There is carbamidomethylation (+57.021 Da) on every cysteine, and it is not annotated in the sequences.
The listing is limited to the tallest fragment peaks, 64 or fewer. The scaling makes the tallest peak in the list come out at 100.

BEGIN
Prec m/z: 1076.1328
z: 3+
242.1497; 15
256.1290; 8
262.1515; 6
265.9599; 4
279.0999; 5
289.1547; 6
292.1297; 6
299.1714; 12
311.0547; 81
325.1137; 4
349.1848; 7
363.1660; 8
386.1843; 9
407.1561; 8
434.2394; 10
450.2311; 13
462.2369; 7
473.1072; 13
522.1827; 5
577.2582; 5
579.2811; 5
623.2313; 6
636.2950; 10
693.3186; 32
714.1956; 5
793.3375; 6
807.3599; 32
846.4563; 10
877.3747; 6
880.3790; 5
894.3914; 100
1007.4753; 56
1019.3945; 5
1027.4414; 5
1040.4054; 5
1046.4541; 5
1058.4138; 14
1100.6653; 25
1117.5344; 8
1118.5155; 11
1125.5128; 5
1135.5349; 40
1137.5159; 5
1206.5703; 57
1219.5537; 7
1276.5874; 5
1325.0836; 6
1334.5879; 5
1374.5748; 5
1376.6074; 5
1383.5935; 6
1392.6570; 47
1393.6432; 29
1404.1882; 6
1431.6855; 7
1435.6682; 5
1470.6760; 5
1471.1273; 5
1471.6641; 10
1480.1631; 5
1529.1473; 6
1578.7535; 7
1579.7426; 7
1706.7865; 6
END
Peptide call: AVAGYDDTSS(ph)SGGGKSQSVWAQLSNGGETSSR - 30%; AVAGYDDTSSS(ph)GGGKSQSVWAQLSNGGETSSR - 30%; AVAGYDDTSSSGGGKS(ph)QSVWAQLSNGGETSSR - 20%; AVAGYDDTS(ph)SSGGGKSQSVWAQLSNGGETSSR - 15%
Source protein: BTB/POZ and MATH domain-containing protein 6 (BPM6, A1L4W5) | Location: 377-408 | Protein's organism: Arabidopsis thaliana | Precursor neutral mass: 3225.377 Da
Annotation for the first candidate: y2 = 262.1515, y3 = 349.1848, y4 = 450.2311, y6 = 636.2950, y7 = 693.3186, y8 = 807.3599, y9 = 894.3914, y10 = 1007.4753, y11 = 1135.5349, y12 = 1206.5703, y13 = 1392.6570, y15 = 1578.7535, b3 = 242.1497, b4 = 299.1714, b5 = 462.2369, b6 = 577.2582, b8 = 793.3375, y9-NH3 = 877.3747, y11-H2O = 1117.5344, y11-NH3 = 1118.5155, y26-H3PO4(2+) = 1276.5874, y27-NH3(2+) = 1374.5748, a5 = 434.2394, internal YD = 279.0999, internal AGY = 292.1297, internal WAQ = 386.1843, internal AGYD = 407.1561, y13 iso1 = 1393.6432, y15 iso1 = 1579.7426

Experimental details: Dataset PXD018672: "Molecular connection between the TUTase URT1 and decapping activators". The sample is from Arabidopsis thaliana. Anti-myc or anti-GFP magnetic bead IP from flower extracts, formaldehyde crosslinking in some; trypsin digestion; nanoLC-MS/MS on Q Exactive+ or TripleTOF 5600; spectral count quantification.